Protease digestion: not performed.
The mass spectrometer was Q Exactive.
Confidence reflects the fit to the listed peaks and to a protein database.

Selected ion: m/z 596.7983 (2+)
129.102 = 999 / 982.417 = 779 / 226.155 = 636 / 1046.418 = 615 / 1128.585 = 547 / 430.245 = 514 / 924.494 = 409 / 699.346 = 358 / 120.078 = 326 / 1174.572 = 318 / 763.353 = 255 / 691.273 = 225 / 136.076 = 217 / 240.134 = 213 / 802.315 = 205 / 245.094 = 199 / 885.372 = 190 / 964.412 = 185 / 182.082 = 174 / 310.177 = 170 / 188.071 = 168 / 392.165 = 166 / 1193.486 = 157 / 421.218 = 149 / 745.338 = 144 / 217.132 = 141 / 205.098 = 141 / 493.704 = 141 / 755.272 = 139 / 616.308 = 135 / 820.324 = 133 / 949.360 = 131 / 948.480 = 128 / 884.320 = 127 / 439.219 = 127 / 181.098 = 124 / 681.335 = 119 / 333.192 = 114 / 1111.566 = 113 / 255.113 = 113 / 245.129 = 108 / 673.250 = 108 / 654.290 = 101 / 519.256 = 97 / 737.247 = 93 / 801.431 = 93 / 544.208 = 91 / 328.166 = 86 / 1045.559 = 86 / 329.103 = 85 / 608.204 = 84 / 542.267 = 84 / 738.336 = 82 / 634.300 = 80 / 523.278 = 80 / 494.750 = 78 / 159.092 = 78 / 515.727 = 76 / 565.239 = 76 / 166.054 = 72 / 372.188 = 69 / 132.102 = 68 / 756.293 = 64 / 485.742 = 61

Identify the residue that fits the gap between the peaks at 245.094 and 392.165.
The observed gap, 147.071, agrees with the residue mass of phenylalanine (F), 147.068.

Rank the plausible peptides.
M(ox)PFNKEPKW (0.99)

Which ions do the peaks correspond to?
y1 = 205.098 | y2 = 333.192 | y3 = 430.245 | y6 = 801.431 | y7 = 948.480 | y8 = 1045.559 | y8^2+ = 523.278 | b2 = 245.094 | b3 = 392.165 | b5 = 634.300 | b6 = 763.353 | b8^2+ = 494.750 | y4-17 = 542.267 | b2-64 = 181.098 | b3-64 = 328.166 | b6-64 = 699.346 | b6-18 = 745.338 | b8-64 = 924.494 | b8-18^2+ = 485.742 | int NKE = 372.188 | int FNKE = 519.256 | int PFNKE = 616.308 | imm(F) = 120.078 | imm(W) = 159.092